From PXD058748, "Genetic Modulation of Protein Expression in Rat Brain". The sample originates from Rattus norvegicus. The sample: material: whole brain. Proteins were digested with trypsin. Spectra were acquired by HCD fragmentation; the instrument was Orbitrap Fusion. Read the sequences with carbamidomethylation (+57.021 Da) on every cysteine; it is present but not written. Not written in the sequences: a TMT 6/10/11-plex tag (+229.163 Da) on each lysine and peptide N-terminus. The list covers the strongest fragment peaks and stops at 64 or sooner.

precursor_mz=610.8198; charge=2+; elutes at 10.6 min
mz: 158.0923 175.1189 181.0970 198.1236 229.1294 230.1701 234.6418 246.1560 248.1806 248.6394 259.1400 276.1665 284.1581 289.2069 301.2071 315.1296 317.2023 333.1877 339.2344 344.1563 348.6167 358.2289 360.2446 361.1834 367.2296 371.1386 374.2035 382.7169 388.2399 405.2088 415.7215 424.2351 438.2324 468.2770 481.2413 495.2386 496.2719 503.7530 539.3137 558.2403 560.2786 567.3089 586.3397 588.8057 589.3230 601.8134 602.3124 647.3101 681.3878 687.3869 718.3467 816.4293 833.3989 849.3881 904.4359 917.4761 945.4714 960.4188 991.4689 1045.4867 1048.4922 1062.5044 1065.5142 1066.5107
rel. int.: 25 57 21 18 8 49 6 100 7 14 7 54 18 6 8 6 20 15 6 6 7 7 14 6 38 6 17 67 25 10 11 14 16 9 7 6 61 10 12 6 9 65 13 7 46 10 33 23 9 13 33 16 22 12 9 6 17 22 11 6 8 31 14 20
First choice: SAPTTEETR
Certainty: secure, 99%
Close rivals: none
PTMs: only the fixed ones
Chemical formula: C47[13C]4H86N13[15N]O20
Calculated monoisotopic mass: 1219.6247 Da
Matched intensity: 30%
Backbone bonds with an ion: 7 of 8
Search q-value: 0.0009
Measured neutral mass: 1219.625 Da
Residues whose order the peaks leave open: P3-T4
Identified fragments:
175.12 → y1+
276.17 → y2+
230.17 → whole tag
388.24 → b2+
158.09 → y1-NH3+
833.40 → y7+
317.20 → b1+
945.47 → b7+
816.43 → b6+
360.24 → a2+
687.39 → b5+
586.34 → b4+
601.81 → parent-H2O++
405.21 → y3+
904.44 → y8+
259.14 → y2-NH3+
917.48 → a7+
289.21 → a1+
558.24 → internal-PTTEE